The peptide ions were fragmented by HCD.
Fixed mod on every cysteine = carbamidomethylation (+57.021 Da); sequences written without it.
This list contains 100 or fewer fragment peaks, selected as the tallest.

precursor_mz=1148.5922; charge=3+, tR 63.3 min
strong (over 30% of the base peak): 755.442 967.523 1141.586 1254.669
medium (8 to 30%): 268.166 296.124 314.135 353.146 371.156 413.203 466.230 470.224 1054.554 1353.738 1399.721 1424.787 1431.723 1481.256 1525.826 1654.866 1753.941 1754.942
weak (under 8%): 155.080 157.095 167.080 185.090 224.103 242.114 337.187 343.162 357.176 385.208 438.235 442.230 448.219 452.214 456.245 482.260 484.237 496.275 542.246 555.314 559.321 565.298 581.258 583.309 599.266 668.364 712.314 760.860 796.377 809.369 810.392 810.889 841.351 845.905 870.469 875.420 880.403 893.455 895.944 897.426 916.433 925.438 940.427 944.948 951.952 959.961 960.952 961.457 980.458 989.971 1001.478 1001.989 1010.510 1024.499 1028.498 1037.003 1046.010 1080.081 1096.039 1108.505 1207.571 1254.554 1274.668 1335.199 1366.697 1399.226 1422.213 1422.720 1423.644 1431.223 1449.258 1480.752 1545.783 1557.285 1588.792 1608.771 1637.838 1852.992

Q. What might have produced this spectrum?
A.
  IGPSEVENALM(ox)EHPAVVETAVISSPDPVRGEVV, secure

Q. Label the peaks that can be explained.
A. 755.442 (y7); 1141.586 (y11); 967.523 (y9); 1254.669 (y12); 1054.554 (y10); 1353.738 (y13); 314.135 (int PSE); 1431.723 (y27^2 isotope); 1481.256 (y28^2 isotope); 371.156 (int GPSE); 1654.866 (y16); 1525.826 (y15); 413.203 (int PSEV); 1424.787 (y14); 1754.942 (y17 isotope); 268.166 (b3); 466.230 (b5-H2O); 296.124 (int PSE-H2O); 1753.941 (y17); 1399.721 (y27-CH4SO^2 isotope); 555.314 (a6); 1422.720 (y27-NH3^2); 456.245 (a5); 1431.223 (y27^2); 484.237 (b5); 845.905 (b16^2); 337.187 (b4-H2O); 185.090 (int PS); 542.246 (int PSEVE); 343.162 (int VEN); 242.114 (int GPS); 1037.003 (b20-H2O^2); 583.309 (b6); 224.103 (int GPS-H2O); 880.403 (b9-NH3); 559.321 (y5); 1423.644 (b13); 385.208 (y4-H2O); 1001.989 (b19-NH3^2); 897.426 (b9); 1366.697 (y26^2); 565.298 (b6-H2O); 796.377 (b15^2); 1480.752 (y28^2); 496.275 (int PAVVE); 167.080 (int PS-H2O); 1046.010 (b20^2); 870.469 (y8); 1422.213 (y27-H2O^2); 1010.510 (b10); 1852.992 (y18); 760.860 (b14^2); 959.961 (b18^2); 1399.226 (y27-CH4SO^2); 1001.478 (b19-H2O^2); 1588.792 (y30^2); 668.364 (y13-H2O^2); 809.369 (b8-NH3); 1637.838 (y16-NH3)

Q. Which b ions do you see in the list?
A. b3, b5, b6, b9, b10, b13, b14, b15, b16, b18 and b20.

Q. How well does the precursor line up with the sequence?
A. Calc. m/z 1148.5836, error +7.5 ppm.